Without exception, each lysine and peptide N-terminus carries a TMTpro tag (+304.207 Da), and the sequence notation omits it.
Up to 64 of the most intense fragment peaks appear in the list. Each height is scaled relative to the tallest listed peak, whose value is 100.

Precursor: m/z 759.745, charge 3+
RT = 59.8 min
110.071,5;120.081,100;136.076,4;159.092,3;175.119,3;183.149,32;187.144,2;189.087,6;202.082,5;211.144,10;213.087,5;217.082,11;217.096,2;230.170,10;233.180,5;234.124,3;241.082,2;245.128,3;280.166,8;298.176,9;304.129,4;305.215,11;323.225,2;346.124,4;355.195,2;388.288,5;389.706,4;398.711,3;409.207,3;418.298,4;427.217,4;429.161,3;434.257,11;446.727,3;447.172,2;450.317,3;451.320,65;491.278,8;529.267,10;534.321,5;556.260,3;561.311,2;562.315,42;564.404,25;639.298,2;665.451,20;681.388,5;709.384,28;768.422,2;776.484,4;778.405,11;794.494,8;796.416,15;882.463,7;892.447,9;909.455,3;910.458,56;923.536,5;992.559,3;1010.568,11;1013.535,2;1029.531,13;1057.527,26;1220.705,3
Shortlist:
  EGAFSNFPISEETIK, secure, 99%
PTMs: only the fixed ones
Molecular formula: C91[13C]14H163N19[15N]4O32
Intensity explained: 86%
Bond coverage: 13 of 14
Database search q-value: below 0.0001
Precursor neutral mass: 2276.213 Da
Fragment assignments: immonium F = 120.081; int. PI-CO = 183.149; int. SE-CO = 189.087; int. SN = 202.082; int. PI = 211.144; int. SE = 217.082; int. FP = 245.128; int. PIS-H2O = 280.166; int. PIS = 298.176; whole tag = 305.215; int. SEE = 346.124; int. PISE = 427.217; b1 = 434.257; int. SEET = 447.172; y1 = 451.320; b2 = 491.278; a3 = 534.321; int. PISEE = 556.260; b3 = 562.315; y2 = 564.404; y3 = 665.451; a4 = 681.388; b4 = 709.384; a5 = 768.422; y4-H2O = 776.484; b5-H2O = 778.405; y4 = 794.494; b5 = 796.416; a6 = 882.463; b6-H2O = 892.447; b6 = 910.458; y5 = 923.536; y6-H2O = 992.559; y6 = 1010.568; a7 = 1029.531; b7 = 1057.527; y8 = 1220.705

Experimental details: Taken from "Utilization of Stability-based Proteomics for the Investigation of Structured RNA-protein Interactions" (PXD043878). The sample under study is from Homo sapiens. Recorded for this sample: strain: LNCaP; material: nuclear lysate. Cleavage enzyme: trypsin. The instrument was Orbitrap Exploris 480, and the fragmentation method was HCD.